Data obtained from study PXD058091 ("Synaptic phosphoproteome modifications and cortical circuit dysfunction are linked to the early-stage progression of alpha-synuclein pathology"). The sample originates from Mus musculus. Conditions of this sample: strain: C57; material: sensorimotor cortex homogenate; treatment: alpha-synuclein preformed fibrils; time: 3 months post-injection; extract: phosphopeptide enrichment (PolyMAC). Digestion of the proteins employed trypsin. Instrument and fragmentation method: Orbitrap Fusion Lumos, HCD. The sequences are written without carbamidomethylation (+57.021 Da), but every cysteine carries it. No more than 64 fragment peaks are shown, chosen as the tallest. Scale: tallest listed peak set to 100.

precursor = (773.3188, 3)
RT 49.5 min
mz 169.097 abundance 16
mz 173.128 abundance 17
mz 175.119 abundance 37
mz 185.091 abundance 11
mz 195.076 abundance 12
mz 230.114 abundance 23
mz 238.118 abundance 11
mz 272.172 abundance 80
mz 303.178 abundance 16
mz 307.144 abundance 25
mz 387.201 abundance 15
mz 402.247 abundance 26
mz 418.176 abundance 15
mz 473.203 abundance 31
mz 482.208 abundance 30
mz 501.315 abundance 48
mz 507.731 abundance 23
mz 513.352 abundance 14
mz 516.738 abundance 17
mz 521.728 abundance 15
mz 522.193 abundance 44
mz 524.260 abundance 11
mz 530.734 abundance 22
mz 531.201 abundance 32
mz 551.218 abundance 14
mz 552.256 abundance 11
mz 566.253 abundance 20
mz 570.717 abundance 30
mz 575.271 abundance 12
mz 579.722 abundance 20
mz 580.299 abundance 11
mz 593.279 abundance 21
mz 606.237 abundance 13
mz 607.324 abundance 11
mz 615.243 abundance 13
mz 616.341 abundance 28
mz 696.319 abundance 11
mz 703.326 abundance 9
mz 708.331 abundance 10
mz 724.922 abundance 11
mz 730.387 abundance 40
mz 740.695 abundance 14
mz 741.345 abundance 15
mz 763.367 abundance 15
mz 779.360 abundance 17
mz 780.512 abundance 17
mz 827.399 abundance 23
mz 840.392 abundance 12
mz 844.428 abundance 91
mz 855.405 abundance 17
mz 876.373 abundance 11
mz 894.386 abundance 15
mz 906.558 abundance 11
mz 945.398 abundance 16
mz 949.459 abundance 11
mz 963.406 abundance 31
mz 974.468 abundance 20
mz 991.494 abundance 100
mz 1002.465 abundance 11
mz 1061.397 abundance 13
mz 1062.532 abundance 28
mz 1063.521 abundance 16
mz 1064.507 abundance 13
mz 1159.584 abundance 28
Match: ETRHS(ph)WDS(ph)PAFNNDVVQR (98%)
Calculated monoisotopic mass: 2316.9314 Da | Backbone bonds with an ion: 12 of 17 | Source protein: IQ motif and SEC7 domain-containing protein 2 (Iqsec2, Q5DU25) | Residues: 727-744 | Neutral mass: 2316.935 Da | Stretches of unproven order: E1-R3, S5-S8
Annotated peaks: 169.097 internal-PA, 175.119 y(1), 303.178 y(2), 387.201 b(3), 402.247 y(3), 501.315 y(4), 524.260 b(4), 531.201 b(8)-H3PO4(2+), 579.722 b(9)-H3PO4(2+), 580.299 y(10)(2+), 593.279 b(5)-H3PO4, 615.243 b(10)-H3PO4(2+), 616.341 y(5), 730.387 y(6), 779.360 b(6)-H3PO4, 827.399 y(7)-NH3, 844.428 y(7), 894.386 b(7)-H3PO4, 974.468 y(8)-NH3, 991.494 y(8), 1061.397 b(8)-H3PO4, 1062.532 y(9), 1159.584 y(10)